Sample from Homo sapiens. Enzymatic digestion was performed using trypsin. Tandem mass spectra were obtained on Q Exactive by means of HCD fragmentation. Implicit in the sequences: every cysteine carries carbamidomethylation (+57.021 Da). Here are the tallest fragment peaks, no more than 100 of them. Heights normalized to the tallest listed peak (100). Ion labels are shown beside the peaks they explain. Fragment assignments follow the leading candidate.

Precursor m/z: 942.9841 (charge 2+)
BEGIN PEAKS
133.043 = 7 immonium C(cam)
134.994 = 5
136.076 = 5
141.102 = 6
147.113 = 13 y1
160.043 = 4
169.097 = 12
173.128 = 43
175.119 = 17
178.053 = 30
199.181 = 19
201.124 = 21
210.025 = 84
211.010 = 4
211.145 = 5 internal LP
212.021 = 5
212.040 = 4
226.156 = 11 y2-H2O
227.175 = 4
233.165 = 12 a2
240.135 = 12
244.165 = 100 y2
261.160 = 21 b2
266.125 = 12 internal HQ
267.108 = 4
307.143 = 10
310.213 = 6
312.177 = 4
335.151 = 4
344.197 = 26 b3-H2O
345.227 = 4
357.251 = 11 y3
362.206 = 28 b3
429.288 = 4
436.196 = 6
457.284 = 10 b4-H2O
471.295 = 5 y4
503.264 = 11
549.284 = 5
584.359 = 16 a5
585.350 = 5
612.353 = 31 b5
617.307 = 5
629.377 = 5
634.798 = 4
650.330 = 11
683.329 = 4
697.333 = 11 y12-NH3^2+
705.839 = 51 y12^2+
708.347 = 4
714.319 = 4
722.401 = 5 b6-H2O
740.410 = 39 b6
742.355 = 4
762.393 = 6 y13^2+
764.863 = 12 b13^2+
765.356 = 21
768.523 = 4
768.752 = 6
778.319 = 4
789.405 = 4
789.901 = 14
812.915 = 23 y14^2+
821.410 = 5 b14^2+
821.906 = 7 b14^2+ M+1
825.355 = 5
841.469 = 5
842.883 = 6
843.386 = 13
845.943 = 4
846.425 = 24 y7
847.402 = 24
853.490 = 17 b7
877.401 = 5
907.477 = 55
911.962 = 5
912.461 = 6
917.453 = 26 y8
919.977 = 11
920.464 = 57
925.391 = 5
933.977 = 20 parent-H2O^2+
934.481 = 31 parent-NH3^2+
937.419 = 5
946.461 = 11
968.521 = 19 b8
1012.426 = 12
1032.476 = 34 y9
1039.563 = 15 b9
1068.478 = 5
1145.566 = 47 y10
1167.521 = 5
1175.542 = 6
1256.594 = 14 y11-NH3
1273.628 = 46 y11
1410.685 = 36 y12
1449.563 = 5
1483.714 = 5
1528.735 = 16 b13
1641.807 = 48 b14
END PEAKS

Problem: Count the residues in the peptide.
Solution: The peptide has 16 residues.

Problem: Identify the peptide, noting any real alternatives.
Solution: {"LFTIHQIDACTNNLPK": "99%"}

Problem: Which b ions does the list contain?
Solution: b2, b3, b5, b6, b7, b8, b9, b13 and b14.

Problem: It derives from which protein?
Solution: E3 ubiquitin-protein ligase SMURF2 (SMURF2, Q9HAU4), residues 697 to 712.